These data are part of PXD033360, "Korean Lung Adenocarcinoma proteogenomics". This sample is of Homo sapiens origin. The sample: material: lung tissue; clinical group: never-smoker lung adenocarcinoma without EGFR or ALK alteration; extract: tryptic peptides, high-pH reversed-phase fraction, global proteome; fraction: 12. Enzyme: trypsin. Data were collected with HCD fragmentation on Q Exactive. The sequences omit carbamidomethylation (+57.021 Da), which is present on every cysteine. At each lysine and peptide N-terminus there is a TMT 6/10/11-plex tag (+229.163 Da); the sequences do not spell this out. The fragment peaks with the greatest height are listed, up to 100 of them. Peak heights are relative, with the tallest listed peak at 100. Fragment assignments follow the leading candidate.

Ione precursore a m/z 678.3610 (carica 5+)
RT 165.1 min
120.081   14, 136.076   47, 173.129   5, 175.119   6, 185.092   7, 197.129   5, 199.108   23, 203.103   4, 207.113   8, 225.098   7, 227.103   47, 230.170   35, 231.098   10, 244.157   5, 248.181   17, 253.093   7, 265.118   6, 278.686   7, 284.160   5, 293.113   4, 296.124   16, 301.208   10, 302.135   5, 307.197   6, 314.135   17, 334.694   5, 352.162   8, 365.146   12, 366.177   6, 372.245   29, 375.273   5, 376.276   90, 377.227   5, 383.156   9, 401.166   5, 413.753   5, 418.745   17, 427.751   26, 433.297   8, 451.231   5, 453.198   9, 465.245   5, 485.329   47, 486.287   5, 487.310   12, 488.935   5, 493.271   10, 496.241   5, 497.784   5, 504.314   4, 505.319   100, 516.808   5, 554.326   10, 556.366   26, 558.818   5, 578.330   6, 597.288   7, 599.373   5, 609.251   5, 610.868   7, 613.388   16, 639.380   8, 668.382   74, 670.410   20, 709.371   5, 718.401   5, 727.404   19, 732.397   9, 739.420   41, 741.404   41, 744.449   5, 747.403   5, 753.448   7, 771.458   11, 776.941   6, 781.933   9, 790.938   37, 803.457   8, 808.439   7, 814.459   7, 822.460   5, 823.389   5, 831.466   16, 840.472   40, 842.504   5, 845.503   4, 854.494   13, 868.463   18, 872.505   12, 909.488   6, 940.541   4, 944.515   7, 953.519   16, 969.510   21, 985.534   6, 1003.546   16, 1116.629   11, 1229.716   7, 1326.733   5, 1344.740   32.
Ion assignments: 376.276: y1; 505.319: y2; 668.382: y3; 334.694: y3^2; 739.420: y4; 868.463: y5; 969.510: y6; 301.208: b1; 372.245: b2; 485.329: b3; 556.366: b4; 613.388: b5; 670.410: b6; 771.458: b7; 872.505: b8; 1003.546: b9; 1116.629: b10; 1229.716: b11; 1344.740: b12; 741.404: b13^2; 790.938: b14^2; 840.472: b15^2; 953.519: b17^2; 487.310: y2-18; 244.157: y2-18^2; 753.448: b7-18; 854.494: b8-18; 985.534: b9-18; 1326.733: b12-18; 732.397: b13-18^2; 781.933: b14-18^2; 831.466: b15-18^2; 944.515: b17-18^2; 185.092: internal TT-18; 197.129: internal VP; 199.108: internal PE-28; 203.103: internal TT; 225.098: internal DH-28; 227.103: internal PE; 231.098: internal TE; 253.093: internal DH; 265.118: internal YE-28; 293.113: internal YE; 296.124: internal PES-18; 302.135: internal TEA; 314.135: internal PES; 352.162: internal DHV; 366.177: internal IDH; 401.166: internal PESS; 451.231: internal DHVV; 453.198: internal PEPE; 465.245: internal IDHV; 136.076: imm Y; 230.170: tag ion
Call: AALAGGTTMIIDHVVPEPESSLTEAYEK - 0.99
Mods: only the fixed ones; Monoisotopic mass: 3386.7685 Da; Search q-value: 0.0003; Source protein: Dihydropyrimidinase-related protein 3 (DPYSL3, Q14195); Protein positions: 95-122; Organism: Homo sapiens; Observed mass: 3386.769 Da